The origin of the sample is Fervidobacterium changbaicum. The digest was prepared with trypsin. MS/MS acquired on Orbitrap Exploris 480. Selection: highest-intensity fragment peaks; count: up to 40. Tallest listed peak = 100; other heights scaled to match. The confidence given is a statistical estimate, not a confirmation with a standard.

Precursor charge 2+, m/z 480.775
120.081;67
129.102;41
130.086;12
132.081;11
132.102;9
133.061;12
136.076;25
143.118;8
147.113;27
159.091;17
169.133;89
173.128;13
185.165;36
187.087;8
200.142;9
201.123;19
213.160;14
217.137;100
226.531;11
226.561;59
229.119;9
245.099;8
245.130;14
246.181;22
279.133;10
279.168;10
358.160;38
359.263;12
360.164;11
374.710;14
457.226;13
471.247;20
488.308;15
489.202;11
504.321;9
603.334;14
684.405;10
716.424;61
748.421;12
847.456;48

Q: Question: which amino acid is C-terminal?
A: Lysine [K].

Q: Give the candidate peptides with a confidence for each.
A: IMLDELVK - confident, 99%

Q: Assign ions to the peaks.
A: y1-H2O 129.102, y1-NH3 130.086, y1 147.113, a2 217.137, b2 245.130, y2 246.181, internal LDE 358.160, y3 359.263, internal DELV 457.226, internal LDEL 471.247, y4 488.308, internal MLDE 489.202, y5 603.334, y6 716.424, y7 847.456